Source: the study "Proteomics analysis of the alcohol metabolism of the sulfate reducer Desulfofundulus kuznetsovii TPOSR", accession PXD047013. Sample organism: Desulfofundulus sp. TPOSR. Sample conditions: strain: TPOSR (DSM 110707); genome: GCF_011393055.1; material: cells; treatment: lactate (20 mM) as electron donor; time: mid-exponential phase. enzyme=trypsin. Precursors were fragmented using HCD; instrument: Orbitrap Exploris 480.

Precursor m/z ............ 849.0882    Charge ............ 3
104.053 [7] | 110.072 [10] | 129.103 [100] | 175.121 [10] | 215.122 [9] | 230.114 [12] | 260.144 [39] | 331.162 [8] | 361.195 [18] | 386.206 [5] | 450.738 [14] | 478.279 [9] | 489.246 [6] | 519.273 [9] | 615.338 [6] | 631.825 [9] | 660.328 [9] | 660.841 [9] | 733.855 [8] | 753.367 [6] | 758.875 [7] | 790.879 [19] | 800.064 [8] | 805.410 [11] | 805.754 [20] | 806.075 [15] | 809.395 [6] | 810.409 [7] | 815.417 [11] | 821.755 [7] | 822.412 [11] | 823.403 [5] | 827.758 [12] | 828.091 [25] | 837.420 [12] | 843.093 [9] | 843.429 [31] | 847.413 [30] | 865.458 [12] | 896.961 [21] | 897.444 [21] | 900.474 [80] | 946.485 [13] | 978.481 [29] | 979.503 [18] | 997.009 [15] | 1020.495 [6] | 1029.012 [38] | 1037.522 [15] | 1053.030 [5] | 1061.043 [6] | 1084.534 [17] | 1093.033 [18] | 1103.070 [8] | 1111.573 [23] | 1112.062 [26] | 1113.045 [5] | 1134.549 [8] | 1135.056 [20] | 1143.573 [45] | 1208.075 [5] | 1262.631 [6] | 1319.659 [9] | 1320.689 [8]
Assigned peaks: [(104.053, "M immonium"), (110.072, "H immonium"), (175.121, "y1"), (230.114, "int. TQ"), (260.144, "b2"), (331.162, "int. TQT"), (361.195, "b3"), (450.738, "y8^2"), (478.279, "y4"), (489.246, "b4"), (519.273, "y9^2"), (615.338, "y5"), (631.825, "y11^2"), (660.328, "y12^2"), (733.855, "y13^2"), (753.367, "b6"), (758.875, "y14-CH4SO^2"), (790.879, "y14^2"), (805.410, "y21^3"), (815.417, "y15-CH4SO^2"), (823.403, "b14^2"), (827.758, "p-CH4SO^3"), (828.091, "p-CH4SO^3 13C"), (843.093, "p-H2O^3"), (847.413, "y15^2"), (896.961, "y16^2"), (900.474, "y8"), (946.485, "y17-CH4SO^2"), (978.481, "y17^2"), (997.009, "y18-CH4SO^2"), (1020.495, "y9-NH3"), (1029.012, "y18^2"), (1037.522, "y9"), (1061.043, "y19-CH4SO^2"), (1084.534, "y19-NH3^2"), (1093.033, "y19^2"), (1134.549, "y20-H2O^2"), (1135.056, "y20-NH3^2"), (1143.573, "y20^2"), (1262.631, "y11"), (1319.659, "y12")]
Leading candidate: MKTQTYVLNM[Oxidation]GPQHPSTHGVFR, probability 99%
Modified residues: oxidation on M10
Formula: C111H173N33O32S2
Precursor error: +2.4 ppm
Bond coverage: 16 of 21
Neutral mass: 2544.243 Da
Order not fixed by the main ion series: P12-Q13, P15-T17, G19-F21